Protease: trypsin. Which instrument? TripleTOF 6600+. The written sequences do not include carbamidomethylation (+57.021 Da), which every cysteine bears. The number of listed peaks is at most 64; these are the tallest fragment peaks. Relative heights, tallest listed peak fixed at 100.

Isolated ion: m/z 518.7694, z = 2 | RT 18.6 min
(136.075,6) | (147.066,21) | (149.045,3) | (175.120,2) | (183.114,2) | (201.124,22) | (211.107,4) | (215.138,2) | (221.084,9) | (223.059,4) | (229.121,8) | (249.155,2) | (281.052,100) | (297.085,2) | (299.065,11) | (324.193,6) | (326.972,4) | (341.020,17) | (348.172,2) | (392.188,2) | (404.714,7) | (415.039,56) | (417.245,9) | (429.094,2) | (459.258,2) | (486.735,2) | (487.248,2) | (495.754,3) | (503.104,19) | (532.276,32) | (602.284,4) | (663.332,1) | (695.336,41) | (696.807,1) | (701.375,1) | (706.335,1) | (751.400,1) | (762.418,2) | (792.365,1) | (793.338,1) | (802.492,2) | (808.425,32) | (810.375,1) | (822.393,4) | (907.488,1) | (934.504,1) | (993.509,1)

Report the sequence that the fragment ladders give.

With a charge of 2+, the precursor at m/z 518.7694 amounts to 1035.524 Da as a neutral molecule.

Starting from water plus a proton (19.018), the y series reads from the C-terminus:
y1 175.120: +156.102 = R
y3 417.245: +242.125 = a gap that could be E + L/I, or K + N
y4 532.276: +115.031 = D
y5 695.336: +163.060 = Y
y6 808.425: +113.089 = L/I
y7 907.488: +99.063 = V
Final y -> MH+: 129.04 = E

Together the steps give EVLYD<gap 242.125>R, with each open stretch written as its mass. Each L may be isoleucine.

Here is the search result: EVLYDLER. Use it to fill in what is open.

Gap 242.125 -> LE (242.127)
Total: 1035.524 Da calculated, 1035.524 Da from the precursor.

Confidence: 99%
Peaks accounted for:
695.336  y5
532.276  y4
808.425  y6
201.124  a2
417.245  y3
229.121  b2
404.714  y6++
324.193  b3-H2O
136.075  imm. Y
211.107  b2-H2O
602.284  b5-H2O
175.120  y1
348.172  y5++
487.248  b4-H2O
907.488  y7